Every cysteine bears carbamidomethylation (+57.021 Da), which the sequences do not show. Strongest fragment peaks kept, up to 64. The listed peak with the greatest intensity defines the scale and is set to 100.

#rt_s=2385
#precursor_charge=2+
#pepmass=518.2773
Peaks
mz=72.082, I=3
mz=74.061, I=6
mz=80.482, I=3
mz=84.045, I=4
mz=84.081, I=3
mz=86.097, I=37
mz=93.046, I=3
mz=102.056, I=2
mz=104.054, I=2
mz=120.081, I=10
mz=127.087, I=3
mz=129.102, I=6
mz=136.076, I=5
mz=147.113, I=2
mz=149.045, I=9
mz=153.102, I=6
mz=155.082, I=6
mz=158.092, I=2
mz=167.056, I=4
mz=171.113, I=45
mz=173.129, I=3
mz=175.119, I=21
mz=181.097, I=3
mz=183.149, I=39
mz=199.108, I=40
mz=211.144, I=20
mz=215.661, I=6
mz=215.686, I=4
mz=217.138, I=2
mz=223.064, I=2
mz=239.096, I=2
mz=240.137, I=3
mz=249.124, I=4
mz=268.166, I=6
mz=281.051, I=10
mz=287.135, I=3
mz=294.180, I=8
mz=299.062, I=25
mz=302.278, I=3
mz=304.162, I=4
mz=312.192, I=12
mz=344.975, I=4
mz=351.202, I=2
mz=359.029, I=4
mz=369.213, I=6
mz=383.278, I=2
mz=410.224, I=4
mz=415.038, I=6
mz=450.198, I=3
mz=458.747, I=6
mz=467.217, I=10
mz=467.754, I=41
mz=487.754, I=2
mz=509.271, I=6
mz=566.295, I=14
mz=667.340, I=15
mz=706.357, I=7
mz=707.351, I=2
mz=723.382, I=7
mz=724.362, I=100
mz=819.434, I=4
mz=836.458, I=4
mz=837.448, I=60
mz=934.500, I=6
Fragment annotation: y1 +R 175.12 | y2 +Q[+0.9840] 304.16 | y4 +VY 566.30 | y5 +T 667.34 | y6 +G 724.36 | y7 +L 837.45 | y8 +P 934.50 | y8++ 467.75 | b2 +TP 199.11 | b3 +L 312.19 | b4 +G 369.21 | y1-NH3 158.09 | y2-NH3 287.14 | y3-NH3 450.20 | y6-H2O 706.36 | y7-H2O 819.43 | y7-H2O++ 410.22 | y8-H2O++ 458.75 | b2-H2O 181.10 | b3-H2O 294.18 | b4-H2O 351.20 | a1 74.06 | a2 171.11 | p-H2O++ 509.27 | PL-CO internal 183.15 | PL internal 211.14 | PLG internal 268.17 | imm. V 72.08 | imm. L/I 86.10 | imm. Y 136.08
Suggested sequence: TPLGTVYQ[+0.9840]R, 99%
Precursor error: +0.4 ppm | Share of listed intensity explained: 76% | Cleavages seen: 7 of 8 | Protein match: Imm downregulated 23 (Esi_0085_0010, D7G7Q2) | Observed mass: 1034.540 Da

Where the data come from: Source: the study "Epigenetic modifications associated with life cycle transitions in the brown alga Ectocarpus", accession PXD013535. The sample was obtained from Ectocarpus siliculosus. The sample: strain: Ec32; material: histones from isolated nuclei; extract: acid-extracted histones, SDS-PAGE gel band, protease digest. The protease here was trypsin. Spectra from Q Exactive HF-X, fragmentation method HCD.